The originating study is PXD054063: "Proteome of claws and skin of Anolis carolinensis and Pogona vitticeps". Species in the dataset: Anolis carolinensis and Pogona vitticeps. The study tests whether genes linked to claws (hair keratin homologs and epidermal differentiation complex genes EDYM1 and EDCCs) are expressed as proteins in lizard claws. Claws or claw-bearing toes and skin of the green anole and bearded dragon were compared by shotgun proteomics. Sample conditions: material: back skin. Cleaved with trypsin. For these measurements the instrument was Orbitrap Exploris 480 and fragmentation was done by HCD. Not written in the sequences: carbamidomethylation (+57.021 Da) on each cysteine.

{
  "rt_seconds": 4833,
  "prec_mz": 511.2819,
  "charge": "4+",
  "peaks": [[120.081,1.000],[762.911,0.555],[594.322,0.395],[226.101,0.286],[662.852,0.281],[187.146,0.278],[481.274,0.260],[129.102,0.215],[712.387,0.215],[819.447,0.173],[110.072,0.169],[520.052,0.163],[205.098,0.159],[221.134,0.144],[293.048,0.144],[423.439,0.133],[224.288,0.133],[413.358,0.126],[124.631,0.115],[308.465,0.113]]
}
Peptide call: FGVTITVHPEPRVTWFR, 0.90
Elemental formula: C97H144N26O23; Mass error: +4.3 ppm; Intensity explained: 63%; Protein: Titin (TTN, A0ABM5EUM0); Position in protein: 33784-33800; Species: Pogona vitticeps; Neutral mass: 2041.098 Da; Order taken from the database: F1-G2, V3-T4, P9-E10, P11-R17
What each peak is:
- H immonium, 110.072
- F immonium, 120.081
- b2, 205.098
- y7++, 481.274
- y9++, 594.322
- y10++, 662.852
- y11++, 712.387
- y12++, 762.911
- y13++, 819.447